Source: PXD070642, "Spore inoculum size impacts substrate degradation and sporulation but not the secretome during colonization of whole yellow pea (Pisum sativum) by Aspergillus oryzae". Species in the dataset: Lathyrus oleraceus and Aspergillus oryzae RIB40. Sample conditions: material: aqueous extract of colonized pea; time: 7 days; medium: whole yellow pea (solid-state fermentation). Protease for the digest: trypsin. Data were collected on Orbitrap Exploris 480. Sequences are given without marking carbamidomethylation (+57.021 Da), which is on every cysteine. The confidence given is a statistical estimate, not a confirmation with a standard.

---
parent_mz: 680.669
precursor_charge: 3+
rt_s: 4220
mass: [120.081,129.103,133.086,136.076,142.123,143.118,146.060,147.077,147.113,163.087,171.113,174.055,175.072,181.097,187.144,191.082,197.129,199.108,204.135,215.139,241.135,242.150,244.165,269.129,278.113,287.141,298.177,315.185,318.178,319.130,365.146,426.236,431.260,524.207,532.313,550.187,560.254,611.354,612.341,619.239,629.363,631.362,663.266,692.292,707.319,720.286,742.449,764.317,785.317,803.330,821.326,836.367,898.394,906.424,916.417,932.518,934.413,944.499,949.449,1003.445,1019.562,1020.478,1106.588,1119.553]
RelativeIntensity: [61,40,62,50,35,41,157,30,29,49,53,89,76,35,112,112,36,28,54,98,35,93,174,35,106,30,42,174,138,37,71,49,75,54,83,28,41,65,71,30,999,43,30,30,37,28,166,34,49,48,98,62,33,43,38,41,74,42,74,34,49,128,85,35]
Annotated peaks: 129.103 (y1-H2O+) | 143.118 (internal-GI-CO) | 147.077 (internal-SS-CO) | 147.113 (y1+) | 171.113 (internal-GI) | 175.072 (internal-SS) | 181.097 (internal-PT-H2O) | 187.144 (a2+) | 197.129 (b2-H2O+) | 199.108 (internal-PT) | 204.135 (y2+) | 215.139 (b2+) | 278.113 (internal-SW[Trp->Kynurenin]) | 298.177 (b3-H2O+) | 315.185 (y6++) | 318.178 (y3+) | 365.146 (internal-SSW[Trp->Kynurenin]) | 426.236 (internal-PTIN) | 431.260 (y4+) | 532.313 (y5+) | 611.354 (y6-H2O+) | 612.341 (y6-NH3+) | 629.363 (y6+) | 742.449 (y7+) | 764.317 (b7+) | 803.330 (b8-H2O+) | 821.326 (b8+) | 906.424 (a9+) | 916.417 (b9-H2O+) | 932.518 (y8+) | 934.413 (b9+) | 1003.445 (b10-H2O+) | 1019.562 (y9+) | 1106.588 (y10+)
Match: ITTADM[Oxidation]DGISSW[Trp->Kynurenin]LPTINGK [highly likely]
Molecular formula: C87H142N22O32S | Theoretical neutral mass: 2038.9881 Da | Intensity explained: 65% | Bond coverage: 13 of 18 | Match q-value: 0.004 | From protein: DNA, SC005 (AO090005001484, Q2UPW2) | Measured neutral mass: 2038.985 Da | Stretches of unproven order: I1-T2, T3-D7